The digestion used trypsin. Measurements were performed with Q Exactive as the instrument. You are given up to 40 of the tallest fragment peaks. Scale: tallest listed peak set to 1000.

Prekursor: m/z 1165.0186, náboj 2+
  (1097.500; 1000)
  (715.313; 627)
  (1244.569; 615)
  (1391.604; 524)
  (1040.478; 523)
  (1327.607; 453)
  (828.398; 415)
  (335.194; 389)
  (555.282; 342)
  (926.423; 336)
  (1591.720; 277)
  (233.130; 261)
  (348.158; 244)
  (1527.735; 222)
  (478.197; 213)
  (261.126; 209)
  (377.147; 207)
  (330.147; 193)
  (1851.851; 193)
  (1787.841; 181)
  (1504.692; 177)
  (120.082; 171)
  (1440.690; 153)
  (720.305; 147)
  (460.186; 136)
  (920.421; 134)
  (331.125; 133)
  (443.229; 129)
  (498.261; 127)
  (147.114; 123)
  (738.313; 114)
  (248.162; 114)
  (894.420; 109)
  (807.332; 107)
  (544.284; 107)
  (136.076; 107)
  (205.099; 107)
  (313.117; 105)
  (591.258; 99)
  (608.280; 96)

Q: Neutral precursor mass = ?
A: M = (m/z − 1.00728) × 2 = 2328.023 Da.

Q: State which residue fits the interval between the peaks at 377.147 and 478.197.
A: The separation is 101.050, consistent with threonine (T) at residue mass 101.048.

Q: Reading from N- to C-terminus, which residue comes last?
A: K (lysine).

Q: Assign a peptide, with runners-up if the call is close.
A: FGGDTPYSIM(ox)FGPDIC(cam)GYSTK [firm]

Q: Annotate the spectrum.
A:
120.08  immonium F
136.08  immonium Y
147.11  y1
205.10  b2
233.13  internal-PY-CO
248.16  y2
261.13  internal-PY
330.15  internal-PYS-H2O
331.13  internal-GGDT
335.19  y3
348.16  internal-PYS
377.15  b4
460.19  b5-H2O
478.20  b5
498.26  y4
555.28  y5
608.28  internal-PYSIM(ox)
715.31  y6
720.31  b7-H2O
738.31  b7
807.33  b8-H2O
828.40  y7
894.42  y16-CH4SO^2
920.42  b9-H2O
926.42  y16^2
1040.48  y9
1097.50  y10
1244.57  y11
1327.61  y12-CH4SO
1391.60  y12
1440.69  y13-CH4SO
1504.69  y13
1591.72  y14
1787.84  y16-CH4SO
1851.85  y16

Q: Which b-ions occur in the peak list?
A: b2, b4, b5 and b7.

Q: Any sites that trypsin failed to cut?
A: None were missed.

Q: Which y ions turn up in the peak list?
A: y1, y2, y3, y4, y5, y6, y7, y9, y10, y11, y12, y13, y14 and y16.

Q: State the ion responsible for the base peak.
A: It is y10 at m/z 1097.500: the last 10 residues (GPDICGYSTK), charge 1+.